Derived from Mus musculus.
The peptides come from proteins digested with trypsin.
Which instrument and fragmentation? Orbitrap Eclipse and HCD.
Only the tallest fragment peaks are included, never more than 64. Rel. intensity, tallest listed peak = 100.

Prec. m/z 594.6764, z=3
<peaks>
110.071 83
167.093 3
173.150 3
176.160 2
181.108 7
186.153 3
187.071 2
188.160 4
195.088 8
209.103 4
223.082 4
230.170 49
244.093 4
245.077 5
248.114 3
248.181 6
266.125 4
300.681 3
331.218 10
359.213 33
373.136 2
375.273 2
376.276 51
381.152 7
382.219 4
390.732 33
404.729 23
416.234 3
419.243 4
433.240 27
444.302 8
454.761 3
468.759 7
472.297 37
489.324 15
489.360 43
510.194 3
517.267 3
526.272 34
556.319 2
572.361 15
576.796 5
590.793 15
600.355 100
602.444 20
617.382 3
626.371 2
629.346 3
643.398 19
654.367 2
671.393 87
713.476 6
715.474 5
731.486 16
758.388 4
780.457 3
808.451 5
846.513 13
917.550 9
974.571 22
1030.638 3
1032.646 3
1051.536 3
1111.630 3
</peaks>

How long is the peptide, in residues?
12 residues.

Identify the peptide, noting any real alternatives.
{"(tmt)-ELQAHGADELLK(tmt)": "99%"}

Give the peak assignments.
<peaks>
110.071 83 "Imm-H"
167.093 3 "int(HG-CO)"
173.150 3 "n/a"
176.160 2 "n/a"
181.108 7 "int(AH-CO)"
186.153 3 "n/a"
187.071 2 "int(AD)"
188.160 4 "n/a"
195.088 8 "int(HG)"
209.103 4 "int(AH)"
223.082 4 "n/a"
230.170 49 "intact tag"
244.093 4 "int(GAD)"
245.077 5 "int(DE)"
248.114 3 "n/a"
248.181 6 "n/a"
266.125 4 "int(AHG)"
300.681 3 "n/a"
331.218 10 "a1"
359.213 33 "b1"
373.136 2 "int(GADE)"
375.273 2 "n/a"
376.276 51 "y1"
381.152 7 "int(HGAD)"
382.219 4 "n/a"
390.732 33 "n/a"
404.729 23 "b5²⁺"
416.234 3 "n/a"
419.243 4 "n/a"
433.240 27 "b6²⁺"
444.302 8 "a2"
454.761 3 "n/a"
468.759 7 "b7²⁺"
472.297 37 "b2"
489.324 15 "n/a"
489.360 43 "y2"
510.194 3 "n/a"
517.267 3 "b8-H2O²⁺"
526.272 34 "b8²⁺"
556.319 2 "y8²⁺"
572.361 15 "a3"
576.796 5 "n/a"
590.793 15 "b9²⁺"
600.355 100 "b3"
602.444 20 "y3"
617.382 3 "n/a"
626.371 2 "n/a"
629.346 3 "n/a"
643.398 19 "a4"
654.367 2 "b4-NH3"
671.393 87 "b4"
713.476 6 "y4-H2O"
715.474 5 "n/a"
731.486 16 "y4"
758.388 4 "n/a"
780.457 3 "a5"
808.451 5 "b5"
846.513 13 "y5"
917.550 9 "y6"
974.571 22 "y7"
1030.638 3 "n/a"
1032.646 3 "n/a"
1051.536 3 "b8"
1111.630 3 "y8"
</peaks>

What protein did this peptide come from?
Actin-related protein 2/3 complex subunit 2 (Arpc2, Q9CVB6), residues 66 to 77.

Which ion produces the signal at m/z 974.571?
Ion y7 is the peak at m/z 974.571: the last 7 residues (GADELLK), charge 1+.

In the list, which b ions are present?
b1, b2, b3, b4, b5, b6, b7, b8 and b9.

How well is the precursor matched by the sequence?
m/z calculated: 594.6769. Resulting error: -0.9 ppm.